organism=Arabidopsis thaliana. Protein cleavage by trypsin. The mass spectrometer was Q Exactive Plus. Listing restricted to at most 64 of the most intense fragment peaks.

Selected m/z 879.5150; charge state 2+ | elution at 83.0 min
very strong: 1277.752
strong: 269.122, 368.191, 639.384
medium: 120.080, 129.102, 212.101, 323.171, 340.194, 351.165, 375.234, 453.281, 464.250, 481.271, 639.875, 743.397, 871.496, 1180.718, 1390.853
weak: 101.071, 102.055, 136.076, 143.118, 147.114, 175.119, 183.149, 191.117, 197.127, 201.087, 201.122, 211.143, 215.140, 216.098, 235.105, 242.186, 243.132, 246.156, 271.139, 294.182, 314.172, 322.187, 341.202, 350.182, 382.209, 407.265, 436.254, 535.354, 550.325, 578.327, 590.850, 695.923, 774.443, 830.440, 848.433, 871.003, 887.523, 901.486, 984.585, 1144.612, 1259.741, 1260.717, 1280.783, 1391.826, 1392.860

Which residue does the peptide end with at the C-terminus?
It is arginine (R).

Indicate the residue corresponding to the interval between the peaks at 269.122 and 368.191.
Peak-to-peak difference 99.069; matches valine (V), residue mass 99.068.

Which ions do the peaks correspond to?
175.119 y1; 183.149 LP-CO internal; 197.127 PV internal; 201.122 IS internal; 211.143 LP internal; 212.101 b2; 242.186 LK internal; 269.122 b3; 271.139 NGV internal; 294.182 PPV internal; 340.194 a4; 350.182 b4-H2O; 351.165 b4-NH3; 368.191 b4; 375.234 y3; 407.265 VLPP internal; 436.254 y8^2; 453.281 a5; 464.250 b5-NH3; 481.271 b5; 535.354 PPVLK internal; 578.327 b6; 590.850 y11^2; 639.384 y12^2; 695.923 y13^2; 743.397 y7; 774.443 b8; 871.003 precursor-NH3^2; 871.496 y8; 887.523 b9; 984.585 y9; 1180.718 y11; 1259.741 y12-H2O; 1260.717 y12-NH3; 1277.752 y12; 1390.853 y13

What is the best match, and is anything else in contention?
PNGVLPPVLKPGVDISR
Probability: 99%